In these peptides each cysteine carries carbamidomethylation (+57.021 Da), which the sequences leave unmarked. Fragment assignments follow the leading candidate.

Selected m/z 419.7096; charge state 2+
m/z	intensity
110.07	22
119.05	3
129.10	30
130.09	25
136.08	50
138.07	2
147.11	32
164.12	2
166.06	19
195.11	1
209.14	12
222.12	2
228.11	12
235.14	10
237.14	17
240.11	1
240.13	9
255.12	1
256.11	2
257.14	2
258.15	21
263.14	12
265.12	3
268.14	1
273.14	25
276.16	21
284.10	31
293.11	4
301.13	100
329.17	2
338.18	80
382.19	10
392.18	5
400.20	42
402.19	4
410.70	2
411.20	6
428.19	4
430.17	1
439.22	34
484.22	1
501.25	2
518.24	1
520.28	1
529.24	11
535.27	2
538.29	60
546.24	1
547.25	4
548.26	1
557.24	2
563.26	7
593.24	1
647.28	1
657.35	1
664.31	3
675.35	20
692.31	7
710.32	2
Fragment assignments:
* 147.11 = y1+ +K
* 276.16 = y2+ +E
* 439.22 = y3+ +Y
* 538.29 = y4+ +V
* 675.35 = y5+ +H
* 338.18 = y5++
* 301.13 = b2+ +YH
* 400.20 = b3+ +V
* 563.26 = b4+ +Y
* 692.31 = b5+ +E
* 129.10 = y1-H2O+
* 130.09 = y1-NH3+
* 258.15 = y2-H2O+
* 520.28 = y4-H2O+
* 329.17 = y5-H2O++
* 382.19 = b3-H2O+
* 273.14 = a2+
* 535.27 = a4+
* 664.31 = a5+
* 410.70 = p-H2O++
* 411.20 = p-NH3++
* 209.14 = int. HV-CO
* 235.14 = int. VY-CO
* 237.14 = int. HV
* 263.14 = int. VY
* 265.12 = int. YE-CO
* 293.11 = int. YE
* 392.18 = int. VYE
* 529.24 = int. HVYE
* 110.07 = Imm-H
* 136.08 = Imm-Y
Putative peptide: YHVYEK - 0.98
Formula: C40H55N9O11 | Mass error: +3.0 ppm | Cleavages seen: 5 of 5 | From protein: Villin-like protein (VILL, O15195) | Residues: 254-259 | Protein's organism: Homo sapiens | Precursor neutral mass: 837.405 Da

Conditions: Sample source (organism): Homo sapiens. Which fragmentation method? HCD.